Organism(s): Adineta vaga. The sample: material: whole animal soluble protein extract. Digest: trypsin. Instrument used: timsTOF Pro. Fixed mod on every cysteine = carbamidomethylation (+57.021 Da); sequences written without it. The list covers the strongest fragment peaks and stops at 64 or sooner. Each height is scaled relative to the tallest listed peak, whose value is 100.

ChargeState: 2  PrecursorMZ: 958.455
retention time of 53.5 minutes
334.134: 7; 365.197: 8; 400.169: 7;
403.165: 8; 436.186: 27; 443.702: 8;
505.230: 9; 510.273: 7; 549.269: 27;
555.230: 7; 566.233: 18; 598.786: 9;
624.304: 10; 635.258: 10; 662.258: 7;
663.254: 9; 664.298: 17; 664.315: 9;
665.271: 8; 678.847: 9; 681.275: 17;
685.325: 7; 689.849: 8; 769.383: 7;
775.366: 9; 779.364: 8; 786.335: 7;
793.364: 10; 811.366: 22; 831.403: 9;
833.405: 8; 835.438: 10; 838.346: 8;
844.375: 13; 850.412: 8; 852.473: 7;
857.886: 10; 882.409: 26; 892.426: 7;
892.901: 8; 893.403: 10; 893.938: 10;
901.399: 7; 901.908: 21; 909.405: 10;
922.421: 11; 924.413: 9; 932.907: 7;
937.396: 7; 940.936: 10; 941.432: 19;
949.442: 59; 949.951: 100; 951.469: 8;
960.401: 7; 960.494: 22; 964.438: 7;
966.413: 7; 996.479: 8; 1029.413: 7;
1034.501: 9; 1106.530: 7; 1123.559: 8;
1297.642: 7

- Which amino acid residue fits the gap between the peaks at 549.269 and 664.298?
  The spacing comes out at 115.029. That corresponds to aspartate (D), residue mass 115.027.

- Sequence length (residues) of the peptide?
  Its length is 16 residues.

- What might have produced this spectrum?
  1. ENANHNLQLAFDICEK, 99%

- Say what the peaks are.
  - int(HNL), 365.197
- int(ICE), 403.165
- y3, 436.186
- y4, 549.269
- b5, 566.233
- b6-H2O, 662.258
- b6-NH3, 663.254
- y5, 664.298
- b7, 793.364
- y6, 811.366
- y7, 882.409
- y15++, 893.938
- parent-H2O++, 949.442
- parent-NH3++, 949.951
- b9, 1034.501
- y9-NH3, 1106.530
- y9, 1123.559

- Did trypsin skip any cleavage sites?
  No missed sites.

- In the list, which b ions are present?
  b5, b7 and b9.

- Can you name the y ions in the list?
  y3, y4, y5, y6, y7, y9 and y15.